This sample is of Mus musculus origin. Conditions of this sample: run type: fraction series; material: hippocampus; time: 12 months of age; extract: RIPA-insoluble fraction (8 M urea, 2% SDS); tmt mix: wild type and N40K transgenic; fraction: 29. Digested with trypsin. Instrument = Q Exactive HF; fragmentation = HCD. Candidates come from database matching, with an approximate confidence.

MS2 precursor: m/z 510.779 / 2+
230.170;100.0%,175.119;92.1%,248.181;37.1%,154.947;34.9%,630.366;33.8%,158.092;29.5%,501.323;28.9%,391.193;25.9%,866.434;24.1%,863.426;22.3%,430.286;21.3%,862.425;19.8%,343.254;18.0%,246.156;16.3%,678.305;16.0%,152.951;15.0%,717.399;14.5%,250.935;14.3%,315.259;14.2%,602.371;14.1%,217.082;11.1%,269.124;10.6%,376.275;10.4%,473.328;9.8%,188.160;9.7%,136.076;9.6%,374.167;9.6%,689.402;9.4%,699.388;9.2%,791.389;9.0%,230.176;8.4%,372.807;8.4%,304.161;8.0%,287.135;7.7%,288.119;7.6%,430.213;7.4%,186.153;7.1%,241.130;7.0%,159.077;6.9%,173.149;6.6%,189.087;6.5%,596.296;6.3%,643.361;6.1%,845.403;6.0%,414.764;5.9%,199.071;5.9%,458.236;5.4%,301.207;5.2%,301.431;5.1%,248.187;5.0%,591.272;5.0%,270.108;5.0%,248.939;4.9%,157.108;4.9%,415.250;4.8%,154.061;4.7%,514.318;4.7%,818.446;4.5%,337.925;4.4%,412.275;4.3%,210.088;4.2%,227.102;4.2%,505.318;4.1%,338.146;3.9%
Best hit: (tmt)-LSAESER - very high
PTMs: a TMT 6/10/11-plex tag on the N-terminus
Monoisotopic mass: 1019.5450 Da
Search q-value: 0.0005
Protein: Gem-associated protein 5 (Gemin5, Q8BX17)
Taxon: Mus musculus
What each peak is: 230.170 whole tag, 175.119 y1, 630.366 b4, 158.092 y1-NH3, 501.323 b3, 391.193 y3, 430.286 b2, 343.254 b1, 678.305 y6, 717.399 b5, 315.259 a1, 602.371 a4, 473.328 a3, 374.167 y3-NH3, 689.402 a5, 699.388 b5-H2O, 304.161 y2, 287.135 y2-NH3, 288.119 int SAE, 591.272 y5, 270.108 int SAE-H2O, 157.108 y1-H2O, 412.275 b2-H2O